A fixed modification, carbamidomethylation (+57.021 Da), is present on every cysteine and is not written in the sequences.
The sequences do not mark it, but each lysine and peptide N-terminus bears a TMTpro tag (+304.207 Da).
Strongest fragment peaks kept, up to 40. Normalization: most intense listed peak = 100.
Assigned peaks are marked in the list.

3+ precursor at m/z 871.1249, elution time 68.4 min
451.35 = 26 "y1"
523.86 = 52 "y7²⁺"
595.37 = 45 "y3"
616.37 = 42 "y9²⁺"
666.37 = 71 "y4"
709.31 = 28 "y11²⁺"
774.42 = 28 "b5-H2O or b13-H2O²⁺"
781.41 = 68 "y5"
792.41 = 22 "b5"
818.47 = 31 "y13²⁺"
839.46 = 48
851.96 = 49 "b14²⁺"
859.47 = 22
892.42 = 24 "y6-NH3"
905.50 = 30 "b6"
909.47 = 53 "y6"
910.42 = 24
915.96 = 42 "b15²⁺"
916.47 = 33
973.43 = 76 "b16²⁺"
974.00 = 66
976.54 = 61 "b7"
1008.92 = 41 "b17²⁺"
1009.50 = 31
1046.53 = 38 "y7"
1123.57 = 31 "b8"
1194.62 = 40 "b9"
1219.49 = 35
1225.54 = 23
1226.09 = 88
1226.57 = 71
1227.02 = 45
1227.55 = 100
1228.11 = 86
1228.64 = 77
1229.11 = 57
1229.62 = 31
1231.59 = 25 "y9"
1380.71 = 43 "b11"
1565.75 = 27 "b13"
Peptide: GETLSIAFAGEGQHQDAGSK, probability 99%
Molecular formula: C100[13C]14H181N27[15N]4O38 | Theoretical neutral mass: 2610.3535 Da | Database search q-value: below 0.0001 | From protein: Iron-sulfur cluster assembly protein SufB (KY5_1846c, A0A291Q605) | Protein positions: 320-339 | Taxon: Streptomyces formicae | Observed mass: 2610.353 Da

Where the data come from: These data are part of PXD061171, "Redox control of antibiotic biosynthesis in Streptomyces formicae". The sample material stems from Streptomyces formicae. Experimental condition: material: whole-cell biomass; medium: SFM agar; time: 5 days growth. Proteolysis: trypsin. Acquisition details: instrument Orbitrap Eclipse, fragmentation CID. MS2 resolution: low (0.5 m/z tolerance).